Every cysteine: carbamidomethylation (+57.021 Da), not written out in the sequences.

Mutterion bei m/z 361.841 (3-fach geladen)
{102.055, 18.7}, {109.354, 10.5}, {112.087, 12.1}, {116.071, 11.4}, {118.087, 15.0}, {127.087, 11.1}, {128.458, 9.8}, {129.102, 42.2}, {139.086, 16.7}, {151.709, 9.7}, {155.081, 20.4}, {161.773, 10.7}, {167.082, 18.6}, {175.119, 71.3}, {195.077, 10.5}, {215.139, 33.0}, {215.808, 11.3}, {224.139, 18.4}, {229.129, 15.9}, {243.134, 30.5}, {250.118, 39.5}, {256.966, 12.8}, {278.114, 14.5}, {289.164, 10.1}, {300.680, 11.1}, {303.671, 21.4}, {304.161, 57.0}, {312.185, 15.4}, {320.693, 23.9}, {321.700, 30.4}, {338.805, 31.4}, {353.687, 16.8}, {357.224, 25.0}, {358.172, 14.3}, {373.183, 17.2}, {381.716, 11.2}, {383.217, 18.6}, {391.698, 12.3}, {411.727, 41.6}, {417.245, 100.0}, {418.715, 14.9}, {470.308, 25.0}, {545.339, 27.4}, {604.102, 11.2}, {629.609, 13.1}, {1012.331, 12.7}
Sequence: ELKS(+79.97)EIER
Conf.: 0.85
Other candidates: KIDET(+79.97)LER [0.05]
Different peptides fit this precursor.
Modifications: phosphorylation on S4; Theoretical neutral mass: 1082.5009 Da; Intensity explained: 31%; Bond coverage: 4 of 7; Protein: Leucine zipper protein 1 (LUZP1, Q86V48); Residues: 105-112; Observed mass: 1082.501 Da
Peak labels (top candidate): 175.119 -> y1+ | 304.161 -> y2+ | 417.245 -> y3+ | 243.134 -> b2+ | 102.055 -> a1+ | 215.139 -> a2+ | 112.087 -> immonium R-NH3

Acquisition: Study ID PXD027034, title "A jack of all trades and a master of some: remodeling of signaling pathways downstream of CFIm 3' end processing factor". The material is from Homo sapiens. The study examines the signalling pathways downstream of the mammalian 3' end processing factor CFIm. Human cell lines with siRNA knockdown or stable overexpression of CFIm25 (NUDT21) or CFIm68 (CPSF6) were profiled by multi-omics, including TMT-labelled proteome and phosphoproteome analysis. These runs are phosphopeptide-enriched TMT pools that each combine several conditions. Recorded for this sample: material: cultured cells (cell line). Instrument: Q Exactive HF.